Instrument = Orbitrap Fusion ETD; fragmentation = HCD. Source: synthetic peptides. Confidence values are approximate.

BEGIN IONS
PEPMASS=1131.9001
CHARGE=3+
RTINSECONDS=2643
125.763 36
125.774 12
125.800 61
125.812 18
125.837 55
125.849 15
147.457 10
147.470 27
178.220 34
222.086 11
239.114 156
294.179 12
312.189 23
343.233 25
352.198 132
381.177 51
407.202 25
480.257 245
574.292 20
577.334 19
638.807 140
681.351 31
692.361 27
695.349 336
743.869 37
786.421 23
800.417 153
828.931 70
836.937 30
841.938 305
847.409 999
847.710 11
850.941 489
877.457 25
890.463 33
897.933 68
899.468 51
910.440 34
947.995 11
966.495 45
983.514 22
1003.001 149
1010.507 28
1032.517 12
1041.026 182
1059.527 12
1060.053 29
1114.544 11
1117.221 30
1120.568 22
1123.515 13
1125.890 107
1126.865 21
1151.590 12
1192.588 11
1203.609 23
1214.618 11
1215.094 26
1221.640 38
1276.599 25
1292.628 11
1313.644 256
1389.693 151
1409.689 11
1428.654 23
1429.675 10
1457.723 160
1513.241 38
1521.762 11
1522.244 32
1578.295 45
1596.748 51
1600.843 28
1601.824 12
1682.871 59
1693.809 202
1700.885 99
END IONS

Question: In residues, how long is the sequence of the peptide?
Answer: Residues: 31.

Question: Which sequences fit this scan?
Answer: THLQPSFGAAHELPLTPPADPSYPYEFSPVK (99%)

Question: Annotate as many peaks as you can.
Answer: {"b2+": 239.114, "int. PLT-H2O": 294.179, "int. PLT": 312.189, "y3+": 343.233, "b3+": 352.198, "int. PPAD": 381.177, "b4+": 480.257, "b11++": 574.292, "y5+": 577.334, "b12++": 638.807, "b13++": 695.349, "b14++": 743.869, "b15++": 800.417, "b16-H2O++": 841.938, "y15++": 847.409, "b16++": 850.941, "b17-H2O++": 890.463, "y16++": 897.933, "b17++": 899.468, "b18++": 947.995, "y8+": 966.495, "b19++": 983.514, "y18++": 1003.001, "b10+": 1010.507, "b20-NH3++": 1032.517, "b20++": 1041.026, "precursor-H2O+++": 1125.890, "y21++": 1192.588, "b12+": 1276.599, "y11+": 1313.644, "b13+": 1389.693, "y27++": 1457.723, "y28-NH3++": 1513.241, "y29++": 1578.295, "y14+": 1596.748, "b16-H2O+": 1682.871, "y15+": 1693.809, "b16+": 1700.885}

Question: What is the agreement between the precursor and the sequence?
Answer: Theoretical m/z = 1131.8979, thus error = +2.0 ppm.